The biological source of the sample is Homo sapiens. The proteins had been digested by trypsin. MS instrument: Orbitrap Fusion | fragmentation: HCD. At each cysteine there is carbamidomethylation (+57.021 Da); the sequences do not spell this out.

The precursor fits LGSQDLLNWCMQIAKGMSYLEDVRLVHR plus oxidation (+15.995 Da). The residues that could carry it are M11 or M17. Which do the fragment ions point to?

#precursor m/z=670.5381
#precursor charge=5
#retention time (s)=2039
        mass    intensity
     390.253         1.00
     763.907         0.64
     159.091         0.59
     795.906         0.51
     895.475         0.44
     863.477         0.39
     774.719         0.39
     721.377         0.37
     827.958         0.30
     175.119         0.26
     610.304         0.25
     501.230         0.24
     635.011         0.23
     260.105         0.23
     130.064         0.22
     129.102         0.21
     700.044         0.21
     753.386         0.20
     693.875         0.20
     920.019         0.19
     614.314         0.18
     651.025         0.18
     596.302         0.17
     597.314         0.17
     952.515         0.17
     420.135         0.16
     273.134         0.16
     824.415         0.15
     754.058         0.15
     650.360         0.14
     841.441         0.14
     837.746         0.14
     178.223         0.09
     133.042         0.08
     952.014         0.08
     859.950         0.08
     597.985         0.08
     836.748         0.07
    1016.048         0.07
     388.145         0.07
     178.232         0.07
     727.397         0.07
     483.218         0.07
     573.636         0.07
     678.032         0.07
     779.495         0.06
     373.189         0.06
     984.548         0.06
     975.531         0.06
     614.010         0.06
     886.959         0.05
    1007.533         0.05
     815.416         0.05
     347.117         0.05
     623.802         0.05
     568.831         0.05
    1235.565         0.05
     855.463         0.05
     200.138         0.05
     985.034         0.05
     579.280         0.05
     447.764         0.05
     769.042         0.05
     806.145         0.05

Modification site M17, peptide LGSQDLLNWCMQIAKGM[Oxidation]SYLEDVRLVHR. Modification at M17 explains y16³⁺ at 635.011, y13²⁺ at 795.906 and y15²⁺ at 895.475; modification at M11 does not.

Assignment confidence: 99%
Peak assignments: 390.253 -> y6²⁺; 763.907 -> y13-CH4SO²⁺; 159.091 -> Imm-W; 795.906 -> y13²⁺; 895.475 -> y15²⁺; 863.477 -> y15-CH4SO²⁺; 774.719 -> y19³⁺; 721.377 -> y18³⁺; 827.958 -> y14-CH4SO²⁺; 175.119 -> y1; 501.230 -> b5; 635.011 -> y16³⁺; 260.105 -> int. MQ; 693.875 -> y11²⁺; 920.019 -> y16-CH4SO²⁺; 614.314 -> b6; 596.302 -> b6-H2O; 597.314 -> y15³⁺; 952.515 -> y16²⁺ M+1; 420.135 -> int. CMQ; 824.415 -> b8-NH3; 650.360 -> y10²⁺; 841.441 -> b8; 133.042 -> Imm-C(cam); 952.014 -> y16²⁺; 859.950 -> y14²⁺; 836.748 -> y20³⁺; 1016.048 -> y17²⁺; 388.145 -> int. GSQD; 727.397 -> b7; 483.218 -> b5-H2O; 573.636 -> y14³⁺; 779.495 -> y6; 373.189 -> int. MQI; 886.959 -> y15-NH3²⁺; 1007.533 -> y17-NH3²⁺; 347.117 -> int. WC; 568.831 -> y9²⁺; 200.138 -> int. AK; 447.764 -> y7²⁺